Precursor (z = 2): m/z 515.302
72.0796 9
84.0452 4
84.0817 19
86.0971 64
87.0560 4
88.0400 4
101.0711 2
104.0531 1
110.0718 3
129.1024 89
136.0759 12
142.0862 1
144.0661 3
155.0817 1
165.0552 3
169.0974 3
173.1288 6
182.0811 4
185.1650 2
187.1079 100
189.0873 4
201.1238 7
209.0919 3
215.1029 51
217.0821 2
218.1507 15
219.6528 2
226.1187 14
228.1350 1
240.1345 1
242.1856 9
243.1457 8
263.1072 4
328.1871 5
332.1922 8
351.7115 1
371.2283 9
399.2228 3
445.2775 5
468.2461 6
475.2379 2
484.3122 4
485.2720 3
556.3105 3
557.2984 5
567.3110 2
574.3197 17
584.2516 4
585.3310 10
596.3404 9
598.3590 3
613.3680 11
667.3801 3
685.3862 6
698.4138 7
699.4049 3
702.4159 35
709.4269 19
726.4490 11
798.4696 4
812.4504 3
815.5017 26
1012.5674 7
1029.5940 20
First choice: DVIKEINKA, 99%
Modifications: none
Calculated mass: 1028.5866 Da
Share of listed intensity explained: 66%
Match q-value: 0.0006
Protein's organism: Homo sapiens
Peaks accounted for: 72.0796 is imm V, 84.0452 is imm E-H2O, 84.0817 is imm K-NH3, 86.0971 is imm L/I, 87.0560 is imm N, 88.0400 is a1, 187.1079 is a2, 201.1238 is y2-NH3, 215.1029 is b2, 218.1507 is y2, 228.1350 is internal IN, 242.1856 is internal IK, 243.1457 is internal NK, 328.1871 is b3, 332.1922 is y3, 351.7115 is y6++, 371.2283 is internal IKE, 445.2775 is y4, 484.3122 is internal IKEI, 485.2720 is internal KEIN, 556.3105 is y5-H2O, 557.2984 is y5-NH3, 567.3110 is b5-H2O, 574.3197 is y5, 585.3310 is b5, 685.3862 is y6-NH3, 698.4138 is b6, 702.4159 is y6, 798.4696 is y7-NH3, 812.4504 is b7, 815.5017 is y7, 1029.5940 is parent

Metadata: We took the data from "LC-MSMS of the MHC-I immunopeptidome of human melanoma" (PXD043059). The sample was taken from Homo sapiens. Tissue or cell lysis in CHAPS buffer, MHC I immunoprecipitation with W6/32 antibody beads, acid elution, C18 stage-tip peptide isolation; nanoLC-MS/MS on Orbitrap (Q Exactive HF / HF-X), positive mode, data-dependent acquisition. Sample details: extract: MHC class I immunoprecipitated peptides. These are peptides measured without any protease digest.